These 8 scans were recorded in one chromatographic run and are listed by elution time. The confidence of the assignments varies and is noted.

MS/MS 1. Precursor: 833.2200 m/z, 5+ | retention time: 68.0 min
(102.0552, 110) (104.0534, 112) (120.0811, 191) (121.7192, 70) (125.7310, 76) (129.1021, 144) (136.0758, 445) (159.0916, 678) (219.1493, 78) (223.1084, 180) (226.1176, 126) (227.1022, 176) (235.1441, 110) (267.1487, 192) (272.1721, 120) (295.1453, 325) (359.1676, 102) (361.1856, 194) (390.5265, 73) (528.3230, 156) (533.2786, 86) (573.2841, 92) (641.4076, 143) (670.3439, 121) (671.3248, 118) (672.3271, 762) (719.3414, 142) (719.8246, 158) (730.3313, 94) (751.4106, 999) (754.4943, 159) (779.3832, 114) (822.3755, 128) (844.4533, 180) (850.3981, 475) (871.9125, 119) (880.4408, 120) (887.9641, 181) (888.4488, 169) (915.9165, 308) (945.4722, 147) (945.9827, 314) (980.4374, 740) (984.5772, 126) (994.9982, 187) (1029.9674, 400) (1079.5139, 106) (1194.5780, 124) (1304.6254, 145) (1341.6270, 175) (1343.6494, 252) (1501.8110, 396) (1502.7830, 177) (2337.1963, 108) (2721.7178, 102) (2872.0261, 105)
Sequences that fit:
#1 VYGSVYHINHGNPFNMEVLVDSWPEYQMVIIRPQK at M+2 (90%)
Chemical formula: C191H283N49O52S2
Assigned peaks:
(102.0552, 110)(Imm-E) (104.0534, 112)(Imm-M) (120.0811, 191)(Imm-F) (121.7192, 70)(?) (125.7310, 76)(?) (129.1021, 144)(y(1)-H2O) (136.0758, 445)(Imm-Y) (159.0916, 678)(Imm-W) (219.1493, 78)(?) (223.1084, 180)(?) (226.1176, 126)(int(PQ)) (227.1022, 176)(int(PE)) (235.1441, 110)(a(2)) (267.1487, 192)(?) (272.1721, 120)(?) (295.1453, 325)(?) (359.1676, 102)(int(NPF)) (361.1856, 194)(?) (390.5265, 73)(?) (528.3230, 156)(y(4)) (533.2786, 86)(?) (573.2841, 92)(?) (641.4076, 143)(y(5)) (670.3439, 121)(?) (671.3248, 118)(b(12)^2+) (672.3271, 762)(?) (719.3414, 142)(?) (719.8246, 158)(?) (730.3313, 94)(?) (751.4106, 999)(y(12)^2+) (754.4943, 159)(y(6)) (779.3832, 114)(?) (822.3755, 128)(?) (844.4533, 180)(y(13)^2+) (850.3981, 475)(b(15)^2+) (871.9125, 119)(?) (880.4408, 120)(?) (887.9641, 181)(y(14)^2+) (888.4488, 169)(?) (915.9165, 308)(b(16)^2+) (945.4722, 147)(y(15)^2+) (945.9827, 314)(?) (980.4374, 740)(b(17)^2+) (984.5772, 126)(?) (994.9982, 187)(?) (1029.9674, 400)(b(18)^2+) (1079.5139, 106)(?) (1194.5780, 124)(?) (1304.6254, 145)(?) (1341.6270, 175)(b(12)) (1343.6494, 252)(?) (1501.8110, 396)(y(12)) (1502.7830, 177)(?) (2337.1963, 108)(?) (2721.7178, 102)(?) (2872.0261, 105)(?)

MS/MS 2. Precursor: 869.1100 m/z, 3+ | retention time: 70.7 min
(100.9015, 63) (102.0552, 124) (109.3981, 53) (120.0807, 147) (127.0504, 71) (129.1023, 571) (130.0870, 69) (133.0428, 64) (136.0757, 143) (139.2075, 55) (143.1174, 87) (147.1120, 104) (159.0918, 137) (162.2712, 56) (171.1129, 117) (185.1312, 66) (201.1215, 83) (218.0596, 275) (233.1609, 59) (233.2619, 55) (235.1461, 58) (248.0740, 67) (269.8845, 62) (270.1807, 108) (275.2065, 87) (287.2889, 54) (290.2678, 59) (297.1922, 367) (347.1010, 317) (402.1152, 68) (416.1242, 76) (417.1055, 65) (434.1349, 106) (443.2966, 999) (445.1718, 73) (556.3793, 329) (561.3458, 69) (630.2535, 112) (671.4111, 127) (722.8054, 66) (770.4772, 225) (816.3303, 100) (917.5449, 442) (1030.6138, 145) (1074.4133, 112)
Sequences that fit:
#1 C[+57.0215]GESPVWEEVSNSLLFVDIPAKK at M+1 (95%)
Chemical formula: C117H182N28O37S
Assigned peaks:
(100.9015, 63)(?) (102.0552, 124)(Imm-E) (109.3981, 53)(?) (120.0807, 147)(Imm-F) (127.0504, 71)(?) (129.1023, 571)(y(1)-H2O) (130.0870, 69)(y(1)-NH3) (133.0428, 64)(a(1)) (136.0757, 143)(?) (139.2075, 55)(?) (143.1174, 87)(?) (147.1120, 104)(y(1)) (159.0918, 137)(Imm-W) (162.2712, 56)(?) (171.1129, 117)(?) (185.1312, 66)(?) (201.1215, 83)(int(SL)) (218.0596, 275)(b(2)) (233.1609, 59)(?) (233.2619, 55)(?) (235.1461, 58)(?) (248.0740, 67)(?) (269.8845, 62)(?) (270.1807, 108)(y(5)-NH3^2+) (275.2065, 87)(y(2)) (287.2889, 54)(?) (290.2678, 59)(?) (297.1922, 367)(int(PAK)) (347.1010, 317)(b(3)) (402.1152, 68)(?) (416.1242, 76)(b(4)-H2O) (417.1055, 65)(?) (434.1349, 106)(b(4)) (443.2966, 999)(y(4)) (445.1718, 73)(int(WEE)) (556.3793, 329)(y(5)) (561.3458, 69)(?) (630.2535, 112)(b(6)) (671.4111, 127)(y(6)) (722.8054, 66)(?) (770.4772, 225)(y(7)) (816.3303, 100)(b(7)) (917.5449, 442)(y(8)) (1030.6138, 145)(y(9)) (1074.4133, 112)(b(9))

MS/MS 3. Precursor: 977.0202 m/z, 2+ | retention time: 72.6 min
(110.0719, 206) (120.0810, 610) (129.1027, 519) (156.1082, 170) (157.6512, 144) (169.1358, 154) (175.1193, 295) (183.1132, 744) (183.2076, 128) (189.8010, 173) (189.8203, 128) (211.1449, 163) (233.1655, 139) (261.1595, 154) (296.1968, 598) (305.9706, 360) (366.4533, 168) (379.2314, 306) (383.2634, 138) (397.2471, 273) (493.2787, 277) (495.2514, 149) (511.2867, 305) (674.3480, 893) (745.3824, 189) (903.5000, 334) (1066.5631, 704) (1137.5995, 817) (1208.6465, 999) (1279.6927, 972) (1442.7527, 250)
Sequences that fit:
#1 [+26.0157]-VGLTNYAAAYC[+57.0215]TGLLLAR (90%)
Assigned peaks:
(110.0719, 206)(?) (120.0810, 610)(?) (129.1027, 519)(?) (156.1082, 170)(?) (157.6512, 144)(?) (169.1358, 154)(?) (175.1193, 295)(y(1)) (183.1132, 744)(b(2)) (183.2076, 128)(?) (189.8010, 173)(?) (189.8203, 128)(?) (211.1449, 163)(?) (233.1655, 139)(?) (261.1595, 154)(?) (296.1968, 598)(b(3)) (305.9706, 360)(?) (366.4533, 168)(?) (379.2314, 306)(b(4)-H2O) (383.2634, 138)(?) (397.2471, 273)(b(4)) (493.2787, 277)(b(5)-H2O) (495.2514, 149)(?) (511.2867, 305)(b(5)) (674.3480, 893)(b(6)) (745.3824, 189)(b(7)) (903.5000, 334)(y(8)) (1066.5631, 704)(y(9)) (1137.5995, 817)(y(10)) (1208.6465, 999)(y(11)) (1279.6927, 972)(y(12)) (1442.7527, 250)(y(13))

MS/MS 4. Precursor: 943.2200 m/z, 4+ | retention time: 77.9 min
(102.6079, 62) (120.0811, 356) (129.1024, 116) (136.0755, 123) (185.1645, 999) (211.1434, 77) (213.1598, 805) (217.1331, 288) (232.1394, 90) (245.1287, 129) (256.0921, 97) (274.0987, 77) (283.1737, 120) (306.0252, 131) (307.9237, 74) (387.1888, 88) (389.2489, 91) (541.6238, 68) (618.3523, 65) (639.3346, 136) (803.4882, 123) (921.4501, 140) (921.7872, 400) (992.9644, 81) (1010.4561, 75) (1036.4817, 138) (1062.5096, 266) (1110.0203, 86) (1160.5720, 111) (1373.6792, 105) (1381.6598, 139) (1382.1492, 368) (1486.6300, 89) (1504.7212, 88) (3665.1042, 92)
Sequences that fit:
#1 VILGTDYPFPLGELEPGKLIESMEEFDEETKNK at M+2 (60%)
#2 something unlisted (40%)
Assigned peaks:
(102.6079, 62)(?) (120.0811, 356)(Imm-F) (129.1024, 116)(y(1)-H2O) (136.0755, 123)(Imm-Y) (185.1645, 999)(a(2)) (211.1434, 77)(int(PL)) (213.1598, 805)(b(2)) (217.1331, 288)(int(PF-CO)) (232.1394, 90)(?) (245.1287, 129)(int(PF)) (256.0921, 97)(?) (274.0987, 77)(?) (283.1737, 120)(int(PGK)) (306.0252, 131)(?) (307.9237, 74)(?) (387.1888, 88)(int(LGTD)) (389.2489, 91)(y(3)) (541.6238, 68)(?) (618.3523, 65)(?) (639.3346, 136)(int(PLGELE)) (803.4882, 123)(?) (921.4501, 140)(y(24)^3+) (921.7872, 400)(y(24)^3+ isotope) (992.9644, 81)(?) (1010.4561, 75)(?) (1036.4817, 138)(?) (1062.5096, 266)(y(18)^2+) (1110.0203, 86)(?) (1160.5720, 111)(?) (1373.6792, 105)(?) (1381.6598, 139)(y(24)^2+) (1382.1492, 368)(?) (1486.6300, 89)(y(12)) (1504.7212, 88)(?) (3665.1042, 92)(?)

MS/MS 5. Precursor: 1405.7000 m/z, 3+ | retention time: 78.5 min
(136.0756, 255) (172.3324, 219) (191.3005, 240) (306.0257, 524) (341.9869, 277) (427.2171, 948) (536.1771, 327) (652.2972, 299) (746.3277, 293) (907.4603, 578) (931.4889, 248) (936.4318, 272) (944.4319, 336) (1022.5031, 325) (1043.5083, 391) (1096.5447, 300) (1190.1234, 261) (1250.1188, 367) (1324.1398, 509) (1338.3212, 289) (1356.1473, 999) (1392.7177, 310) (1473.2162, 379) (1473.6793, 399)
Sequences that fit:
#1 LLPTLDQNFQVAYPDYC[+57.0215]PLLIMTDASLVDLNTRM[+15.9949]EK at M+1 (45%)
#2 LLPTLDQN[+0.9840]FQVAYPDYC[+57.0215]PLLIMTDASLVDLNTRM[+15.9949]EK (10%)
#3 something unlisted (45%)
Assigned peaks (first sequence):
(136.0756, 255)(Imm-Y) (172.3324, 219)(?) (191.3005, 240)(?) (306.0257, 524)(?) (341.9869, 277)(?) (427.2171, 948)(int(PTLD)) (536.1771, 327)(?) (652.2972, 299)(?) (746.3277, 293)(?) (907.4603, 578)(y(7)) (931.4889, 248)(?) (936.4318, 272)(?) (944.4319, 336)(?) (1022.5031, 325)(y(8)) (1043.5083, 391)(?) (1096.5447, 300)(?) (1190.1234, 261)(?) (1250.1188, 367)(y(21)^2+) (1324.1398, 509)(?) (1338.3212, 289)(?) (1356.1473, 999)(y(23)^2+) (1392.7177, 310)(y(12)) (1473.2162, 379)(y(25)^2+) (1473.6793, 399)(?)

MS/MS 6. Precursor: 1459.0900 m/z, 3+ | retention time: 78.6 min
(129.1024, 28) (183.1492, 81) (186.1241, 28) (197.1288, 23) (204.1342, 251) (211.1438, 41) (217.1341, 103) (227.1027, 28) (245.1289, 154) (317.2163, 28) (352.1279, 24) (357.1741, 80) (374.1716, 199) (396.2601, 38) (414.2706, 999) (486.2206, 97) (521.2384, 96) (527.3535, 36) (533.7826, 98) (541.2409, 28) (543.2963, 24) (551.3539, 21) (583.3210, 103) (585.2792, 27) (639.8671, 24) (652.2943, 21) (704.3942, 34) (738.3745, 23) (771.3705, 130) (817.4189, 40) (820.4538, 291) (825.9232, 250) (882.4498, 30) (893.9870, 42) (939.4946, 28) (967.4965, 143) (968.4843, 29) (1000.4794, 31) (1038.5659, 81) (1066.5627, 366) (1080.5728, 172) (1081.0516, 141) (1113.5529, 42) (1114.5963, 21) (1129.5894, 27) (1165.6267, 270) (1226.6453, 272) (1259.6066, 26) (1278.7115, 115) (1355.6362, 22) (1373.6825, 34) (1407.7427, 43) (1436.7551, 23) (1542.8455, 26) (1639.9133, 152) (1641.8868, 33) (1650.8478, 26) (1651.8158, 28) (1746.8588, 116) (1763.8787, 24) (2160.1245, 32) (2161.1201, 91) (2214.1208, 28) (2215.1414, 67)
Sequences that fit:
#1 SAIRDNNPVVVLENELMYGVPFEFPPEAQSKDFLIPIGK at M+2 (90%)
Chemical formula: C201H310N48O59S
Assigned peaks:
(129.1024, 28)(y(1)-H2O) (183.1492, 81)(int(IP-CO)) (186.1241, 28)(y(2)-H2O) (197.1288, 23)(int(PV)) (204.1342, 251)(y(2)) (211.1438, 41)(int(IP)) (217.1341, 103)(?) (227.1027, 28)(int(PE)) (245.1289, 154)(int(LM)) (317.2163, 28)(y(3)) (352.1279, 24)(?) (357.1741, 80)(int(LEN)) (374.1716, 199)(int(ELM)) (396.2601, 38)(y(4)-H2O) (414.2706, 999)(y(4)) (486.2206, 97)(int(LENE)) (521.2384, 96)(int(PFEF)) (527.3535, 36)(y(5)) (533.7826, 98)(b(10)^2+) (541.2409, 28)(?) (543.2963, 24)(b(5)) (551.3539, 21)(?) (583.3210, 103)(b(11)^2+) (585.2792, 27)(?) (639.8671, 24)(b(12)^2+) (652.2943, 21)(?) (704.3942, 34)(b(13)^2+) (738.3745, 23)(?) (771.3705, 130)(b(7)) (817.4189, 40)(b(15)-NH3^2+) (820.4538, 291)(y(15)^2+) (825.9232, 250)(b(15)^2+) (882.4498, 30)(?) (893.9870, 42)(y(16)^2+) (939.4946, 28)(a(9)) (967.4965, 143)(b(9)) (968.4843, 29)(?) (1000.4794, 31)(?) (1038.5659, 81)(a(10)) (1066.5627, 366)(b(10)) (1080.5728, 172)(y(19)^2+) (1081.0516, 141)(?) (1113.5529, 42)(?) (1114.5963, 21)(?) (1129.5894, 27)(?) (1165.6267, 270)(b(11)) (1226.6453, 272)(?) (1259.6066, 26)(?) (1278.7115, 115)(b(12)) (1355.6362, 22)(?) (1373.6825, 34)(?) (1407.7427, 43)(b(13)) (1436.7551, 23)(?) (1542.8455, 26)(y(14)) (1639.9133, 152)(y(15)) (1641.8868, 33)(?) (1650.8478, 26)(b(15)) (1651.8158, 28)(?) (1746.8588, 116)(?) (1763.8787, 24)(?) (2160.1245, 32)(y(19)) (2161.1201, 91)(y(19) isotope) (2214.1208, 28)(b(20)) (2215.1414, 67)(b(20) isotope)

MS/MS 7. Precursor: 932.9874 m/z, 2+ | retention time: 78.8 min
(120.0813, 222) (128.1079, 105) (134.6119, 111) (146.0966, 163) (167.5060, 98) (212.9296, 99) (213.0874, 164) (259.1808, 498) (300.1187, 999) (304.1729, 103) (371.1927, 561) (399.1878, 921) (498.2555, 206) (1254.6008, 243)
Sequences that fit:
#1 [+26.0157]-ASDVVLGFAELEGYLQK (40%)
#2 something unlisted (60%)
Assigned peaks:
(120.0813, 222)(Imm-F) (128.1079, 105)(?) (134.6119, 111)(?) (146.0966, 163)(?) (167.5060, 98)(?) (212.9296, 99)(?) (213.0874, 164)(?) (259.1808, 498)(?) (300.1187, 999)(b(3)) (304.1729, 103)(?) (371.1927, 561)(a(4)) (399.1878, 921)(b(4)) (498.2555, 206)(b(5)) (1254.6008, 243)(?)

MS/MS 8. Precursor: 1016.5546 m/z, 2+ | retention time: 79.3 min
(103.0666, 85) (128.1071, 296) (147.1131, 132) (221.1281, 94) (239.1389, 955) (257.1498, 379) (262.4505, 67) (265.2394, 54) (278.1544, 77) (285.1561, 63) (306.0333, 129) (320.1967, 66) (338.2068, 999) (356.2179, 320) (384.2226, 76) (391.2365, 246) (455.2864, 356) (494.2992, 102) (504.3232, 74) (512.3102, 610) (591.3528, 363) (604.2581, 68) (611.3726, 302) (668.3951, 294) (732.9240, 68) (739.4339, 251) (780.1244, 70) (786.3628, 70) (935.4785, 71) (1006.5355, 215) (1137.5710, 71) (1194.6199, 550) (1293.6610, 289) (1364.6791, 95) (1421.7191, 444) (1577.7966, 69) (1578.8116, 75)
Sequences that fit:
#1 [+42.0106]-ITVVGVGAVGMAC[+57.0215]AISILMK (90%)
Chemical formula: C89H158N22O25S3
Assigned peaks:
(103.0666, 85)(?) (128.1071, 296)(a(1)) (147.1131, 132)(y(1)) (221.1281, 94)(?) (239.1389, 955)(b(2)-H2O) (257.1498, 379)(b(2)) (262.4505, 67)(?) (265.2394, 54)(?) (278.1544, 77)(y(2)) (285.1561, 63)(int(GVGA)) (306.0333, 129)(?) (320.1967, 66)(?) (338.2068, 999)(b(3)-H2O) (356.2179, 320)(b(3)) (384.2226, 76)(?) (391.2365, 246)(y(3)) (455.2864, 356)(b(4)) (494.2992, 102)(b(5)-H2O) (504.3232, 74)(y(4)) (512.3102, 610)(b(5)) (591.3528, 363)(y(5)) (604.2581, 68)(?) (611.3726, 302)(b(6)) (668.3951, 294)(b(7)) (732.9240, 68)(?) (739.4339, 251)(b(8)) (780.1244, 70)(?) (786.3628, 70)(?) (935.4785, 71)(?) (1006.5355, 215)(y(9)) (1137.5710, 71)(y(10)) (1194.6199, 550)(y(11)) (1293.6610, 289)(y(12)) (1364.6791, 95)(?) (1421.7191, 444)(y(14)) (1577.7966, 69)(y(16)) (1578.8116, 75)(y(16) isotope)

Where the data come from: Sample from Homo sapiens. Sample details: run type: fraction series; material: kidney cortex biopsy, pooled; fraction: gel slice 16. The protease used was trypsin. Instrument: Q Exactive HF.